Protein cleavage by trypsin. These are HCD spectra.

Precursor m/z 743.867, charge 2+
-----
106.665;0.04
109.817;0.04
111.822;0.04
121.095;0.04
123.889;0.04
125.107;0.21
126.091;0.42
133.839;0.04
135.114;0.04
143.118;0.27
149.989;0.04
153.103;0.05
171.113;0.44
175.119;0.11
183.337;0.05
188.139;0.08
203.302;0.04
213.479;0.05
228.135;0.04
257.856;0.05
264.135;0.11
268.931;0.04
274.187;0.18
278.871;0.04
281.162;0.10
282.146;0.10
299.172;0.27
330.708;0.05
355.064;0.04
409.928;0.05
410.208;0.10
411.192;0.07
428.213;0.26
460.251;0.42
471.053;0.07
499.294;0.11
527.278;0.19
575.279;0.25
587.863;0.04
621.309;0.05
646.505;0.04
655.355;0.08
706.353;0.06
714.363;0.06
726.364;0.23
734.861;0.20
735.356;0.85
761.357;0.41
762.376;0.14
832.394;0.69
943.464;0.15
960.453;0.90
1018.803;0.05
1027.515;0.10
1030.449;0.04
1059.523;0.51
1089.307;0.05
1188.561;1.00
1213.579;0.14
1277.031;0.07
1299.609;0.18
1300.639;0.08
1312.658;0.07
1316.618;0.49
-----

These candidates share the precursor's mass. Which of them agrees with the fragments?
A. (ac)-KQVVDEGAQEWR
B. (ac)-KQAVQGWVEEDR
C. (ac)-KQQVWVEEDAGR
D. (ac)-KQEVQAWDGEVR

(ac)-KQEVQAWDGEVR, listed as D. Match counts for b and y ions: 5 for A, 5 for B, 5 for C and 14 for D.

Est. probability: 99%
Identified fragments: [(175.119, "y1"), (274.187, "y2"), (460.251, "y4"), (575.279, "y5"), (761.357, "y6"), (832.394, "y7"), (960.453, "y8"), (1059.523, "y9"), (1188.561, "y10"), (1316.618, "y11"), (171.113, "b1"), (299.172, "b2"), (428.213, "b3"), (527.278, "b4"), (1299.609, "y11-17"), (281.162, "b2-18"), (282.146, "b2-17"), (410.208, "b3-18"), (411.192, "b3-17"), (143.118, "a1"), (734.861, "p-18^2"), (735.356, "p-17^2"), (228.135, "internal VQ")]